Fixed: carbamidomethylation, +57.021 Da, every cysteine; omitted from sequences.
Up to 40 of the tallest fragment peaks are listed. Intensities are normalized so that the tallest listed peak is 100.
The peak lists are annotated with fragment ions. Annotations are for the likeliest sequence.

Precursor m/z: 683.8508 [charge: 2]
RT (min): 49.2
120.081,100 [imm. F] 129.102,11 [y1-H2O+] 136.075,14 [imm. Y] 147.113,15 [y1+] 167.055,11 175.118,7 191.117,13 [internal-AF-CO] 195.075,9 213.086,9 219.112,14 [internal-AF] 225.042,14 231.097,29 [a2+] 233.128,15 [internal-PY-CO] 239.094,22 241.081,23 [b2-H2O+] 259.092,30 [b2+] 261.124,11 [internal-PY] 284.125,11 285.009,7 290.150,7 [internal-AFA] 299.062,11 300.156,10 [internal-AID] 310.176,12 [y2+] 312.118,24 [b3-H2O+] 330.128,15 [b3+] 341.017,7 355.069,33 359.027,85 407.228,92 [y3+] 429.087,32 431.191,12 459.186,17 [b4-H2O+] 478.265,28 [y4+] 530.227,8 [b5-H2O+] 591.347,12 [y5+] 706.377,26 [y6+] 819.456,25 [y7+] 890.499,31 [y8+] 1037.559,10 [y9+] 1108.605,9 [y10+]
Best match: EEAFAIDIAPYK
Estimated confidence: 0.99
Competing matches: none
Modifications: none
Elemental formula: C64H95N13O20
Calculated monoisotopic mass: 1365.6816 Da
Precursor error: +4.0 ppm
Explained intensity: 69%
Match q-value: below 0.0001
Observed mass: 1365.687 Da
Stretches of unproven order: none

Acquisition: Cleaved with trypsin. Instrument used: Q Exactive. Fragmentation used: HCD.